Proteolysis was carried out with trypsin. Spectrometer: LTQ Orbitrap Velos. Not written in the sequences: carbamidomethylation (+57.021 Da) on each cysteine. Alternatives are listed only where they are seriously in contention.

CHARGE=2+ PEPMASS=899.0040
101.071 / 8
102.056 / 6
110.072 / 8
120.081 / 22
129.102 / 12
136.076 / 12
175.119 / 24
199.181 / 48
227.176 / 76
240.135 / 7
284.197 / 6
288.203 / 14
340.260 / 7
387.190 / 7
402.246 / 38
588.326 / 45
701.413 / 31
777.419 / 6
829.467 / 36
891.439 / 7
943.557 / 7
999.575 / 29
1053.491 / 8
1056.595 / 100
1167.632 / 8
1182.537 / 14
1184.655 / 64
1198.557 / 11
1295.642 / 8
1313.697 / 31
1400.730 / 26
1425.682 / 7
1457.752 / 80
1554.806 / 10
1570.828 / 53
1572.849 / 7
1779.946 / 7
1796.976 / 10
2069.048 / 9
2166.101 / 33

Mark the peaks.
175.119: y1, 288.203: y2, 402.246: y3, 588.326: y4, 701.413: y5, 829.467: y6, 999.575: y8, 1056.595: y9, 1184.655: y10, 1313.697: y11, 1400.730: y12, 1457.752: y13, 1570.828: y14, 227.176: b2, 340.260: b3, 1167.632: y10-NH3, 199.181: a2, 284.197: int LLG, 387.190: int LGSE, 101.071: Imm-Q, 102.056: Imm-E

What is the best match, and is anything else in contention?
ILLGSEQGGLQLWNIR (confidence 99%)

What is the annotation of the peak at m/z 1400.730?
The peak at m/z 1400.730 belongs to y12, i.e. the last 12 residues (SEQGGLQLWNIR), charge 1+.

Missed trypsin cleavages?
Missed cleavages: none.

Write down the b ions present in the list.
b2 and b3.

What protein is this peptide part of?
WD repeat domain 36 (WDR36, A0A8V0YDD9), residues 241 to 256 (not unique: other genes encoding it, 1).